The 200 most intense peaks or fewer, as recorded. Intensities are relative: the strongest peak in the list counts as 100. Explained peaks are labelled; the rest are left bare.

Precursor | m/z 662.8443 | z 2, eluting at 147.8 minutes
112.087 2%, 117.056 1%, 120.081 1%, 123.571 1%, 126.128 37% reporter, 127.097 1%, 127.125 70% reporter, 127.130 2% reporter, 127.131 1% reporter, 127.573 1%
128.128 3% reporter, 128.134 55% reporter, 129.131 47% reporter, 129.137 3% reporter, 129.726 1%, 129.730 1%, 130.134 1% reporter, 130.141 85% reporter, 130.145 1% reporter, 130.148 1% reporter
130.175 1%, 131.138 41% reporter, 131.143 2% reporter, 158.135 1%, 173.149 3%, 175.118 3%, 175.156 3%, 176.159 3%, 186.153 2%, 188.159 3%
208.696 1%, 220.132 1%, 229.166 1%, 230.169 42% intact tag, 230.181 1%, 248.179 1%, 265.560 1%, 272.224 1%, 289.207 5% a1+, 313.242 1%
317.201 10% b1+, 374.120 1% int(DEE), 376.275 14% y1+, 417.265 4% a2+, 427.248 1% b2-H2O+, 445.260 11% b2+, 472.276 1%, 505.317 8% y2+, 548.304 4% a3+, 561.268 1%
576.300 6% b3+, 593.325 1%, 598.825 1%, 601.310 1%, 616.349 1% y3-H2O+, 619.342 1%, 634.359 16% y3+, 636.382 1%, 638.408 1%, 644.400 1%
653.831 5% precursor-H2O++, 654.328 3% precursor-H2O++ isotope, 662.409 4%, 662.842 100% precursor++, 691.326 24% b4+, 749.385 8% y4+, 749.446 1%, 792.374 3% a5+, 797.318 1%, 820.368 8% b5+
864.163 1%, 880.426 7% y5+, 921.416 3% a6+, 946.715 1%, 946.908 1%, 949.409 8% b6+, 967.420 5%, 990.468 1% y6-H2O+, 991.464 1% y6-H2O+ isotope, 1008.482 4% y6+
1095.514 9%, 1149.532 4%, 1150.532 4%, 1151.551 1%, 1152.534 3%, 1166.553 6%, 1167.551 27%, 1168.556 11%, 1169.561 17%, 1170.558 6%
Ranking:
  [TMT6plex]-SQMDEEK[TMT6plex]: confident
Mods: a TMT 6/10/11-plex tag on the N-terminus and a TMT 6/10/11-plex tag on K7 | Chemical formula: C49[13C]8H95N11[15N]2O20S | Theoretical neutral mass: 1323.6746 Da | Share of listed intensity explained: 82% | Backbone bonds with an ion: 6 of 6 | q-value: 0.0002 | Protein: Intraflagellar transport protein 81 (IFT81, Q68RJ5) | Residues: 474-480 | Measured neutral mass: 1323.674 Da | Residues whose order the peaks leave open: none

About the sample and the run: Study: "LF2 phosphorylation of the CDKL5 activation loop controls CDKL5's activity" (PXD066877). Taxonomy: Chlamydomonas reinhardtii. Recorded for this sample: method: TMT 6-plex, Q Exactive Plus. Proteins were proteolysed with trypsin. How were the ions fragmented? By HCD.